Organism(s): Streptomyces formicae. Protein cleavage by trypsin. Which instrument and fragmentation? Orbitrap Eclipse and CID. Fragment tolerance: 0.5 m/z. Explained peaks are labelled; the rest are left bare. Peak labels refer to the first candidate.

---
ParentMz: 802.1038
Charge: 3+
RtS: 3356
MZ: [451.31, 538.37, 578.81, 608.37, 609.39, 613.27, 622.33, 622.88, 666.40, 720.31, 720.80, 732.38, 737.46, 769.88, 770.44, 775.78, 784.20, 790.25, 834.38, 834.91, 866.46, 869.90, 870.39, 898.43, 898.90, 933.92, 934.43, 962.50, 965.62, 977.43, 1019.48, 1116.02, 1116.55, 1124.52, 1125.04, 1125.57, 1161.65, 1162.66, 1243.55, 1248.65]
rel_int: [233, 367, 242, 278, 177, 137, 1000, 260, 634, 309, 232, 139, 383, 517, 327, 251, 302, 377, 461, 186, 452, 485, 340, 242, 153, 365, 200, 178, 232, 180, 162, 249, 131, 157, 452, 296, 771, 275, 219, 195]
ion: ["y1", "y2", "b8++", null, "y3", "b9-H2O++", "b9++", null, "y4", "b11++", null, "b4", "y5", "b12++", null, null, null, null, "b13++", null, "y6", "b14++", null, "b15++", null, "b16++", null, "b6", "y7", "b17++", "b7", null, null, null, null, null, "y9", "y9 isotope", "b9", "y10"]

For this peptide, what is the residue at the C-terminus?
Lysine (K)

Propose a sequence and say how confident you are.
[+304.2071]-IENATEGHSPVVEAGASK[+304.2071], 0.99

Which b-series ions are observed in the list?
b4, b6, b7, b8, b9, b11, b12, b13, b14, b15, b16 and b17.